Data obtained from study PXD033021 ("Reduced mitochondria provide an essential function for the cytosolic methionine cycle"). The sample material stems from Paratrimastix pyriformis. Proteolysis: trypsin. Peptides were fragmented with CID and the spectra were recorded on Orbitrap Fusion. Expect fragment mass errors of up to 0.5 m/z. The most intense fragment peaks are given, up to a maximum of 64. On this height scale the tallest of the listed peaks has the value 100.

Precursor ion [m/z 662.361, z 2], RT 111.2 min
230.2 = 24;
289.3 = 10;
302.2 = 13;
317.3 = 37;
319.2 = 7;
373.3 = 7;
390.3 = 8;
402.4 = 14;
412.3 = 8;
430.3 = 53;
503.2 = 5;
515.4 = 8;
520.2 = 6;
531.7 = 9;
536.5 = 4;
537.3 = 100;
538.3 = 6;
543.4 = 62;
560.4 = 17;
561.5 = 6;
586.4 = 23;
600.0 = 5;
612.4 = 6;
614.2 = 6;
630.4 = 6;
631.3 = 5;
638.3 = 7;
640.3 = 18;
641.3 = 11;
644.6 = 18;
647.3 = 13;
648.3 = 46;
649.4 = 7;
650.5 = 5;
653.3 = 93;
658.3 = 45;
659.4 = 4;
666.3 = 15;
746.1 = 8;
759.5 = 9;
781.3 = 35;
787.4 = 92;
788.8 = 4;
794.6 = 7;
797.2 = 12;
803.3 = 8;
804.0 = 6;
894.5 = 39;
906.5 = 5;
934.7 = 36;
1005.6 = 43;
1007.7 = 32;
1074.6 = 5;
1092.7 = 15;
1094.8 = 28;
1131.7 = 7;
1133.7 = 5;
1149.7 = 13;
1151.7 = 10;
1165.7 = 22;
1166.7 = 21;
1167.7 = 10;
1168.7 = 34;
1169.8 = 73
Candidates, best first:
1) (tmt)-SLLDQ(deam)FASGR	secure
Mods: a TMT 6/10/11-plex tag on the N-terminus and deamidation on Q5
Calculated monoisotopic mass: 1322.7033 Da
Share of listed intensity explained: 65%
From protein: 40S ribosomal protein S8 (PAPYR_8712, A0ABQ8UH82)
Position in protein: 165-174
Organism: Paratrimastix pyriformis
Stretches of unproven order: none
Fragment assignments:
319.2  y3
390.3  y4
537.3  y5
666.3  y6
781.3  y7
894.5  y8
1007.7  y9
317.3  b1
430.3  b2
543.4  b3
658.3  b4
787.4  b5
934.7  b6
1005.6  b7
1092.7  b8
1149.7  b9
302.2  y3-NH3
373.3  y4-NH3
520.2  y5-NH3
412.3  b2-H2O
640.3  b4-H2O
1074.6  b8-H2O
1131.7  b9-H2O
289.3  a1
402.4  a2
515.4  a3
630.4  a4
759.5  a5
906.5  a6
653.3  precursor-H2O²⁺
538.3  y5 isotope
659.4  b4 isotope